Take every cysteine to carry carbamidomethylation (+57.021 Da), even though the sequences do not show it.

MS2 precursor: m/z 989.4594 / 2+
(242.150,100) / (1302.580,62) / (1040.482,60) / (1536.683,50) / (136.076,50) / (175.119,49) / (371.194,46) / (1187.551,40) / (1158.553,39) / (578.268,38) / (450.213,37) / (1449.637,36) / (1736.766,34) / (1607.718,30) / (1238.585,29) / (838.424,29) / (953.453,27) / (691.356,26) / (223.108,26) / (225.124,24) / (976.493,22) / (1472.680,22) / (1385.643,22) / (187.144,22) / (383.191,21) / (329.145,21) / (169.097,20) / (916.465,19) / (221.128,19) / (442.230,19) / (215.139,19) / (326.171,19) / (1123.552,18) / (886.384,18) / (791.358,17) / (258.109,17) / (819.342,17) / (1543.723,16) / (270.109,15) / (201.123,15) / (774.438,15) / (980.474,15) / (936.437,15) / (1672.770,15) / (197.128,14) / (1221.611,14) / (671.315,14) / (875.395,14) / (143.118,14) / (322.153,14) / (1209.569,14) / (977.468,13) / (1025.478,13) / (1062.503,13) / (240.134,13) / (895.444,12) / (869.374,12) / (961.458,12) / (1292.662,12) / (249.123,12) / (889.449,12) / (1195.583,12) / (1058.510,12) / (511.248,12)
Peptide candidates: no reliable match

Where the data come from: Peptides were generated by digestion with trypsin. Spectra were recorded on Q Exactive using HCD fragmentation.